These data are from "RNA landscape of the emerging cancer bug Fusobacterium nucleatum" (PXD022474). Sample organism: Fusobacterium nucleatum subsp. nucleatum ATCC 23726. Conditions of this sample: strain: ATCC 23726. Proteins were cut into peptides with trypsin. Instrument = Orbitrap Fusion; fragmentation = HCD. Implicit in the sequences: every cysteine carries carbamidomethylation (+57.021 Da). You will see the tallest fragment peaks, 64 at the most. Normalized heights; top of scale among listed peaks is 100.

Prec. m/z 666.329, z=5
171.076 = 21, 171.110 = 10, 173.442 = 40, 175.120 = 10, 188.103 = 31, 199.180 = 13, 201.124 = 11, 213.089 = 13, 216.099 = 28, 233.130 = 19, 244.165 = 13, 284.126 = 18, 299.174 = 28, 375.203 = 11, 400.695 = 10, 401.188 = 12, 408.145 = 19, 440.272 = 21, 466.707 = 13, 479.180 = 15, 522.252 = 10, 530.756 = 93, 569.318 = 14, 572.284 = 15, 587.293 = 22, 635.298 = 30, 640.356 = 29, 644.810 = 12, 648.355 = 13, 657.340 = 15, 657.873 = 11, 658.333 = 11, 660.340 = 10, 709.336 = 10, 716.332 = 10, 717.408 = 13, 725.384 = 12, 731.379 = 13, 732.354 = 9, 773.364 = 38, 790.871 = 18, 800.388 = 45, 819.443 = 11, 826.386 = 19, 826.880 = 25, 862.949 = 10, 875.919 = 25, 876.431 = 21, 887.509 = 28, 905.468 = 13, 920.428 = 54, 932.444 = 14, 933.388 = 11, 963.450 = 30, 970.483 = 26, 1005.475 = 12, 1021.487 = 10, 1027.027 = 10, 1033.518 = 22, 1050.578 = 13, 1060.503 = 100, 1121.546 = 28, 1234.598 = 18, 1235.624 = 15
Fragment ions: {"440.272": "y3+", "569.318": "y4+", "640.356": "y5+", "800.388": "y6+", "400.695": "y6++", "963.450": "y7+", "1060.503": "y8+", "530.756": "y8++", "587.293": "y9++", "644.810": "y10++", "709.336": "y11++", "790.871": "y12++", "826.386": "y13++", "875.919": "y14++", "216.099": "b2+", "188.103": "a2+", "408.145": "int. YED", "479.180": "int. AYED", "826.880": "y13++ M+1"}
ID: NTSEFIRPFDEIKVAYEDIPYCAEHRK
Probability: 99%
Elemental formula: C149H223N39O46S
Matched intensity: 43%
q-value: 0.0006
Precursor neutral mass: 3326.609 Da
Order taken from the database: N1-T2, S3-K13, H25-K27